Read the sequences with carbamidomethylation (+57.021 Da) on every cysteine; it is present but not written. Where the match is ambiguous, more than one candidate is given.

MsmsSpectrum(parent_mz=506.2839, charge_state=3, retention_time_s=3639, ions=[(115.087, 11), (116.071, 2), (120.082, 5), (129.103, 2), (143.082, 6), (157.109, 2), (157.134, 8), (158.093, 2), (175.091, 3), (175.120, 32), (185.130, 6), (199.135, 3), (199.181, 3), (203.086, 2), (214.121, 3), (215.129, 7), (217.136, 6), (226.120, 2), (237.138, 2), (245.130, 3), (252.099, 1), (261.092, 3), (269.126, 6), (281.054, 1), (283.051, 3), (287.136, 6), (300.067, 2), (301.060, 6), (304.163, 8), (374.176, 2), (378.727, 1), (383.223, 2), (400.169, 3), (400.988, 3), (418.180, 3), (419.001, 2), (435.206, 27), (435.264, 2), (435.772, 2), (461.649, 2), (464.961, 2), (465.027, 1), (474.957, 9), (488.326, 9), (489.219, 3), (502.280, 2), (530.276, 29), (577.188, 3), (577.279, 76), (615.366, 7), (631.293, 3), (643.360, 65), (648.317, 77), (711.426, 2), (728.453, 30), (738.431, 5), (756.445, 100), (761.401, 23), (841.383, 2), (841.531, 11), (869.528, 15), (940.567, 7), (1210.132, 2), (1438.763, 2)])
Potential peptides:
#1 RPFELLIAAAMER (99%)
Formula: C68H113N19O18S; Mass error: +4.4 ppm; Share of listed intensity explained: 88%; Source protein: PHD finger protein 12 (PHF12, Q96QT6); Location: 208-220; Species: Homo sapiens; Precursor neutral mass: 1515.830 Da
Interpreted peaks: 115.087 = internal AA-CO | 120.082 = imm. F | 143.082 = internal AA | 157.109 = y_1-H2O | 157.134 = internal IA-CO | 158.093 = y_1-NH3 | 175.091 = internal AM-CO | 175.120 = y_1 | 185.130 = internal IA | 203.086 = internal AM | 214.121 = internal AAA | 217.136 = internal PF-CO | 237.138 = b_2-NH3 | 245.130 = internal PF | 261.092 = internal ME | 287.136 = y_2-NH3 | 304.163 = y_2 | 374.176 = internal PFE | 378.727 = b_6++ | 383.223 = b_3-H2O | 418.180 = y_3-NH3 | 435.206 = y_3 | 435.264 = b_7++ | 489.219 = y_4-NH3 | 502.280 = a_4 | 530.276 = b_4 | 577.279 = y_5 | 615.366 = a_5 | 631.293 = y_6-NH3 | 643.360 = b_5 | 648.317 = y_6 | 728.453 = a_6 | 738.431 = b_6-H2O | 756.445 = b_6 | 761.401 = y_7 | 841.531 = a_7 | 869.528 = b_7 | 940.567 = b_8

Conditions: The sample under study is from Homo sapiens. Cleavage enzyme: trypsin. Fragmentation was done with HCD.